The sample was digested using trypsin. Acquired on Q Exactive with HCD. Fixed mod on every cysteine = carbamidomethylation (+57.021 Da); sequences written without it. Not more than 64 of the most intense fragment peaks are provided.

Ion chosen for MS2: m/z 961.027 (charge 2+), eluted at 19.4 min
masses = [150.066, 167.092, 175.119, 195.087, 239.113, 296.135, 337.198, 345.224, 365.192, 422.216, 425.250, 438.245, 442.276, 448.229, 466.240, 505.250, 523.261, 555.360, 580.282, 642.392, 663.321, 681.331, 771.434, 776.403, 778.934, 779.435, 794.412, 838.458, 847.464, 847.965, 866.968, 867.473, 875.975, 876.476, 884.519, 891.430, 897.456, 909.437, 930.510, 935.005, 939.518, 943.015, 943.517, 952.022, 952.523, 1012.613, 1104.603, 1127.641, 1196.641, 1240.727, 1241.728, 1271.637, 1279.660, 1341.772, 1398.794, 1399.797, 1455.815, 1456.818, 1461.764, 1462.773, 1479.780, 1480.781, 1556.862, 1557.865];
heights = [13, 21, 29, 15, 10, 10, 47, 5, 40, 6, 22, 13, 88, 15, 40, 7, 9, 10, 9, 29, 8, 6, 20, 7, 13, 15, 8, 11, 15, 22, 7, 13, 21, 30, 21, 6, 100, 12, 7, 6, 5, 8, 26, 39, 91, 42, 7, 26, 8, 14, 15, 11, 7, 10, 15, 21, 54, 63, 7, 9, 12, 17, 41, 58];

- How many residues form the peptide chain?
  Number of residues: 19.

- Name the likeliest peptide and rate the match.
  GLGHTGGTIDKLESIPGLR
Probability correct: 99%
Lower-ranked matches: none

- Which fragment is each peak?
  175.119 [y1 +R] | 345.224 [y3 +GL] | 442.276 [y4 +P] | 555.360 [y5 +I] | 642.392 [y6 +S] | 771.434 [y7 +E] | 884.519 [y8 +L] | 1012.613 [y9 +K] | 1127.641 [y10 +D] | 1240.727 [y11 +I] | 1341.772 [y12 +T] | 1398.794 [y13 +G] | 1455.815 [y14 +G] | 1556.862 [y15 +T] | 778.934 [y15^2] | 847.464 [y16^2 +H] | 875.975 [y17^2 +G] | 365.192 [b4] | 466.240 [b5 +T] | 523.261 [b6 +G] | 580.282 [b7 +G] | 681.331 [b8 +T] | 794.412 [b9 +I] | 909.437 [b10 +D] | 1279.660 [b13 +KLE] | 1479.780 [b15 +SI] | 425.250 [y4-NH3] | 838.458 [y16-H2O^2] | 866.968 [y17-H2O^2] | 448.229 [b5-H2O] | 505.250 [b6-H2O] | 663.321 [b8-H2O] | 776.403 [b9-H2O] | 891.430 [b10-H2O] | 1461.764 [b15-H2O] | 337.198 [a4] | 438.245 [a5] | 952.022 [precursor-H2O^2] | 167.092 [internal-GH-CO] | 195.087 [internal-GH] | 239.113 [internal-HT] | 296.135 [internal-GHT] | 779.435 [y15^2 13C] | 847.965 [y16^2 13C] | 867.473 [y17-H2O^2 13C] | 876.476 [y17^2 13C] | 1241.728 [y11 13C] | 1399.797 [y13 13C] | 1456.818 [y14 13C] | 1462.773 [b15-H2O 13C] | 1480.781 [b15 13C] | 1557.865 [y15 13C]